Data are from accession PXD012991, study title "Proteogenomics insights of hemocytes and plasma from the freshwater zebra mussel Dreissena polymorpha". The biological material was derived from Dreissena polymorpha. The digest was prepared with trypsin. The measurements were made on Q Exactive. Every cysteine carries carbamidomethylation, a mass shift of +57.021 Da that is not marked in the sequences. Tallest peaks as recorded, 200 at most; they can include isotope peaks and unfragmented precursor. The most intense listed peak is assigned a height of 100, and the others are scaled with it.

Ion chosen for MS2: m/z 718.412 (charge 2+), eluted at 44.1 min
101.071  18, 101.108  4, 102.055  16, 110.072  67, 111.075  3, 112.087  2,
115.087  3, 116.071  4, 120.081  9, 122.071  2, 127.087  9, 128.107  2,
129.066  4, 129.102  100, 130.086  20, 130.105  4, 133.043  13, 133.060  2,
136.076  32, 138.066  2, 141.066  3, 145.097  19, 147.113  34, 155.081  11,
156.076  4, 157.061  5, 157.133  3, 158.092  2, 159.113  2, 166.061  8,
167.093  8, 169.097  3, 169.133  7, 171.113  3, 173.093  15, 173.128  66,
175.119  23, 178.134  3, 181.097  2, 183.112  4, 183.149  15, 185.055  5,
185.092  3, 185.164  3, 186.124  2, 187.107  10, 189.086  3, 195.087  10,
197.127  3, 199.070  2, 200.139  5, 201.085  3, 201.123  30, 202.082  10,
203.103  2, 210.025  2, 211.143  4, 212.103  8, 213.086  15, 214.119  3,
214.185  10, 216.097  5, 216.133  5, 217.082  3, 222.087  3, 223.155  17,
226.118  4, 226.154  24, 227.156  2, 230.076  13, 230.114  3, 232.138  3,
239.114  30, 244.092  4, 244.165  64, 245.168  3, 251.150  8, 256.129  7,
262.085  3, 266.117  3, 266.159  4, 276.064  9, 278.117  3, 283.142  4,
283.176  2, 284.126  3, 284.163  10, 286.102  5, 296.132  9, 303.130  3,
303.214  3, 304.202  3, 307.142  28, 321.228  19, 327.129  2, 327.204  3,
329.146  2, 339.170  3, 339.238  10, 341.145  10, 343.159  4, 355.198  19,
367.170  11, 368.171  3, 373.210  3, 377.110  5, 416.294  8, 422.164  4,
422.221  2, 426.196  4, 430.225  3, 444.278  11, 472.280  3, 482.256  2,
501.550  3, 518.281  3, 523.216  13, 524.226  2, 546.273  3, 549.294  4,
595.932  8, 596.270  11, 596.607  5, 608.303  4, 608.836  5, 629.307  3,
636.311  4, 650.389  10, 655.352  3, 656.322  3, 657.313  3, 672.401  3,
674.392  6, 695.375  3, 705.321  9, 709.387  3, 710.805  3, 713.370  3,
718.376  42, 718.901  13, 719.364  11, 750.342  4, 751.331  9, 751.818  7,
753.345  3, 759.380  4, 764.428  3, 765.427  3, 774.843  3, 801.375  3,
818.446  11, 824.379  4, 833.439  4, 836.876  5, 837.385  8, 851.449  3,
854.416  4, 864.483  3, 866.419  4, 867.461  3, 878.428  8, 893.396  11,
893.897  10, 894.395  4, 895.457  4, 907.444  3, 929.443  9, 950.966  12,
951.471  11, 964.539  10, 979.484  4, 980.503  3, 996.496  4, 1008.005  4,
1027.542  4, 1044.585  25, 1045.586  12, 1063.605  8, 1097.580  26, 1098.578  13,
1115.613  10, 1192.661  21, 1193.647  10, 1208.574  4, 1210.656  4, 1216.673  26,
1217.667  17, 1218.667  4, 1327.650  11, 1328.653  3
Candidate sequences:
* KPLPDNVSIVEPK (99%)
Molecular formula: C65H110N16O20
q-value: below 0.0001
Protein: 40S ribosomal protein S3 (DPMN_117223, A0A9D4KPG3)
Location: 202-214
Organism: Dreissena polymorpha
Neutral mass: 1434.809 Da
Marked peaks:
y1: 147.113
y2: 244.165
y3: 373.210
y4: 472.280
y6: 672.401
y10: 1097.580
y10^2: 549.294
y11: 1210.656
b2: 226.154
b3: 339.238
b7: 764.428
b8: 851.449
b9: 964.539
b10: 1063.605
b11: 1192.661
y1-H2O: 129.102
y1-NH3: 130.086
y3-H2O: 355.198
y11-NH3: 1193.647
b3-H2O: 321.228
b8-H2O: 833.439
a1: 101.108
internal-PDN: 327.129
internal-DNV: 329.146
internal-PDNV: 426.196
imm(E): 102.055
y1-H2O iso1: 130.105
b2 iso1: 227.156
y2 iso1: 245.168
y10 iso1: 1098.578